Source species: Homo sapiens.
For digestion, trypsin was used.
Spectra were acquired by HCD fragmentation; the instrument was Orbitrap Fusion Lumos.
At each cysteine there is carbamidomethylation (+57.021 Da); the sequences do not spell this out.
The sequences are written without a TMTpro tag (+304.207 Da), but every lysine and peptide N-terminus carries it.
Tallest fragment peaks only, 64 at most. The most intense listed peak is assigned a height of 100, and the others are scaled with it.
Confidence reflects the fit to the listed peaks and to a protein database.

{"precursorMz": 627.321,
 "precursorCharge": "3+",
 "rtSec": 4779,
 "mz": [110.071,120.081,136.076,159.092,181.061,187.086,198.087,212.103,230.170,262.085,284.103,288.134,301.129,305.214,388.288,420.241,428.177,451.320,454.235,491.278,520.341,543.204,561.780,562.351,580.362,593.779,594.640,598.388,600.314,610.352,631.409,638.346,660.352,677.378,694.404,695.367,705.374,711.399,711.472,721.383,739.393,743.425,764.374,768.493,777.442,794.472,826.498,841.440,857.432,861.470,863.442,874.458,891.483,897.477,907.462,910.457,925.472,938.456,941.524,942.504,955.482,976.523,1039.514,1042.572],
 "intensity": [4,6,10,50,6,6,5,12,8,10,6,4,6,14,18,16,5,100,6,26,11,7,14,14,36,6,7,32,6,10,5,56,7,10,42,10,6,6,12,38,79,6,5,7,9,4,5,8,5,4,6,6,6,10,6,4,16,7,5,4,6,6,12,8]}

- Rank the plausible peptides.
  DAFTWNM(+15.99)NEK
ID confidence: 99%

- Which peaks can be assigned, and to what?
  Imm-F at 120.08, Imm-W at 159.09, internal NM(+15.99) at 262.09, internal TW at 288.13, internal WN at 301.13, intact tag at 305.21, b1 at 420.24, y1 at 451.32, b2 at 491.28, y2-H2O at 562.35, y2 at 580.36, a3 at 610.35, b3 at 638.35, y3-NH3 at 677.38, y3 at 694.40, a4 at 711.40, b4-H2O at 721.38, b4 at 739.39, y4-CH4SO at 777.44, y4 at 841.44, y5-CH4SO at 891.48, a5 at 897.48, b5-H2O at 907.46, b5 at 925.47, y5-NH3 at 938.46, y5 at 955.48, b6 at 1039.51